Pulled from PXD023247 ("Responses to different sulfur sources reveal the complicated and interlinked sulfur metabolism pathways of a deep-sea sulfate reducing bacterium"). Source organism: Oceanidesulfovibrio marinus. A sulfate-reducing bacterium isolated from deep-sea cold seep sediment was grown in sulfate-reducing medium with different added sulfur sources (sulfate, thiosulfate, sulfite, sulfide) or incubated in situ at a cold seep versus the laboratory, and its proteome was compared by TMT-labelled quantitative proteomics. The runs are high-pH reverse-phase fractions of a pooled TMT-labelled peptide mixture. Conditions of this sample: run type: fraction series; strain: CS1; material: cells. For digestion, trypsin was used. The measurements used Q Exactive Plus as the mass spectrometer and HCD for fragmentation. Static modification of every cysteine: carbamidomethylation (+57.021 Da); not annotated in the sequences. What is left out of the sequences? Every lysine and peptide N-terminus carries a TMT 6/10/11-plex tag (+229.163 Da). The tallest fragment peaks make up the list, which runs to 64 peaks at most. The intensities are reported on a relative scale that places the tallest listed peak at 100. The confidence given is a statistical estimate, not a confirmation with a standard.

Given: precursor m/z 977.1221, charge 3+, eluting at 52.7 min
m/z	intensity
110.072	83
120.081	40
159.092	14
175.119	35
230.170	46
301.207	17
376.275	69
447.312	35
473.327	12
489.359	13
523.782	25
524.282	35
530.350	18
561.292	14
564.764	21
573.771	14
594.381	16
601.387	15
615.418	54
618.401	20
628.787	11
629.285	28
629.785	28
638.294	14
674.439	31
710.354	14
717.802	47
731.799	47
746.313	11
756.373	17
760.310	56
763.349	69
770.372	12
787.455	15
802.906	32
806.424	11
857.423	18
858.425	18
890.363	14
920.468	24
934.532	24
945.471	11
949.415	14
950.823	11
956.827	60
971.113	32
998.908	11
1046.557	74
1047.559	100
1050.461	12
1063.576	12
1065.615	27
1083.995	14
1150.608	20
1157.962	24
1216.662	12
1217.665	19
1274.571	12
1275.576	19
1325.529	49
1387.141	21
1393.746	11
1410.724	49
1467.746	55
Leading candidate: AMESDWTCDHGPYSEFGDLLTLR [99%]
Modifications: only the fixed ones | Calculated mass: 2928.3261 Da | Precursor mass error: +6.3 ppm | Intensity explained: 50% | Measured neutral mass: 2928.344 Da
Marked peaks:
110.072	Imm-H
1046.557	y9-NH3
763.349	b5
760.310	b11++
1467.746	y13
615.418	y5
1410.724	y12
1325.529	b9
731.799	b10++
230.170	intact tag
120.081	Imm-F
175.119	y1
971.113	p-H2O+++
802.906	y14++
523.782	y9-NH3++
934.532	y8
1157.962	b18++
1150.608	y10
301.207	b1
1083.995	y18++
890.363	b13++
159.092	Imm-W
561.292	b3
1063.576	y9